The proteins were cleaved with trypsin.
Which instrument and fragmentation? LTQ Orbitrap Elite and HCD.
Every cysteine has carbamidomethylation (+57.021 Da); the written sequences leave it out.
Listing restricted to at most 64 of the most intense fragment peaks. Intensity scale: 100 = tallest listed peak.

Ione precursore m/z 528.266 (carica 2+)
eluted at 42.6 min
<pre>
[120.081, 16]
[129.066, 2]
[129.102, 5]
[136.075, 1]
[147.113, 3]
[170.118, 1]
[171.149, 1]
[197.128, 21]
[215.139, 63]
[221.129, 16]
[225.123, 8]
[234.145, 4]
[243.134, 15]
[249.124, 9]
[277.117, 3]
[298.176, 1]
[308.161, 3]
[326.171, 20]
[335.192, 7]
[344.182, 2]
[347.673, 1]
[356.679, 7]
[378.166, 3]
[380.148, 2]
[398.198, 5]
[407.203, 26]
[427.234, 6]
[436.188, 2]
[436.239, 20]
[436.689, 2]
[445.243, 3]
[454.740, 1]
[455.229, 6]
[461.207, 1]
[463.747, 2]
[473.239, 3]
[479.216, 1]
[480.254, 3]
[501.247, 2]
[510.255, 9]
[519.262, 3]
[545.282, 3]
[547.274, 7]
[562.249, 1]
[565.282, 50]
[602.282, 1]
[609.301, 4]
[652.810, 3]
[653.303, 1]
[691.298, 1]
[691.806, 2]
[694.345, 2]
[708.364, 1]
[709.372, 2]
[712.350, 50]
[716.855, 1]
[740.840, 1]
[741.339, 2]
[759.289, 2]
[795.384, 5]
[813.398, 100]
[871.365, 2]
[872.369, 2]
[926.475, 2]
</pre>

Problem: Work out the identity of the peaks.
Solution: 813.398: y7, 215.139: a2, 565.282: y5, 712.350: y6, 407.203: y7++, 436.239: y4, 326.171: b3-H2O, 221.129: internal TF-CO, 120.081: Imm-F, 243.134: b2, 249.124: internal TF, 225.123: b2-H2O, 356.679: y6++, 547.274: y5-H2O, 335.192: y3, 455.229: y8-NH3++, 398.198: y7-H2O++, 129.102: y1-H2O, 795.384: y7-H2O, 234.145: y2, 378.166: internal TFE, 147.113: y1, 473.239: b4-H2O, 277.117: internal FE, 519.262: parent-H2O++, 694.345: y6-H2O, 926.475: y8, 463.747: y8++, 344.182: b3, 454.740: y8-H2O++, 602.282: b5-H2O, 479.216: internal TFET, 347.673: y6-H2O++

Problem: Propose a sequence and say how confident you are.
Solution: EITFETTSK
Match probability: 0.99